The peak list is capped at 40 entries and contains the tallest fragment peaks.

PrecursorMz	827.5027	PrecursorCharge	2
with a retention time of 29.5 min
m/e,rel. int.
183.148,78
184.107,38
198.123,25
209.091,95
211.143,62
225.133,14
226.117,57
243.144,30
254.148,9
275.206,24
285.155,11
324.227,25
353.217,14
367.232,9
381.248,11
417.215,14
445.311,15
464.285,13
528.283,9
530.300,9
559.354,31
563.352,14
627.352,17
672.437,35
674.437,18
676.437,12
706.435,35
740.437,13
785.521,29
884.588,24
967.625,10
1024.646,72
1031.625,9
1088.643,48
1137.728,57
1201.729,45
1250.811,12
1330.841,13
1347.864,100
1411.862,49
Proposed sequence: NKPILGM[+15.9949]VIINGLKK
Confidence: 99%
Modified residues: oxidation on M7
Elemental formula: C75H136N20O19S
Theoretical neutral mass: 1653.0011 Da
Precursor mass error: -6.2 ppm
Taxon: Flavobacterium johnsoniae
What each peak is:
ion	m/z
y2	275.21
y4	445.31
y5	559.35
y6	672.44
y7	785.52
y8	884.59
y9	1031.63
y10	1088.64
y11	1201.73
y13	1411.86
y13++	706.44
b2	243.14
y9-CH4SO	967.63
y10-CH4SO	1024.65
y11-CH4SO	1137.73
y12-CH4SO	1250.81
y13-CH4SO	1347.86
y13-CH4SO++	674.44
b2-H2O	225.13
b2-NH3	226.12
internal-ING	285.16
internal-PIL	324.23
internal-PILG	381.25
internal-LGM[+15.9949]V	417.22
internal-PILGM[+15.9949]	528.28
internal-PILGM[+15.9949]V	627.35

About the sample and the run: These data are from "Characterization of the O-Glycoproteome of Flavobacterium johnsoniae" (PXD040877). The sample comes from Flavobacterium johnsoniae UW101. Sample conditions: strain: UW101; material: soluble fraction; extract: SDS-PAGE gel bands, trypsin digest. Peptides were produced with trypsin as the protease. Which instrument? Orbitrap Fusion Lumos.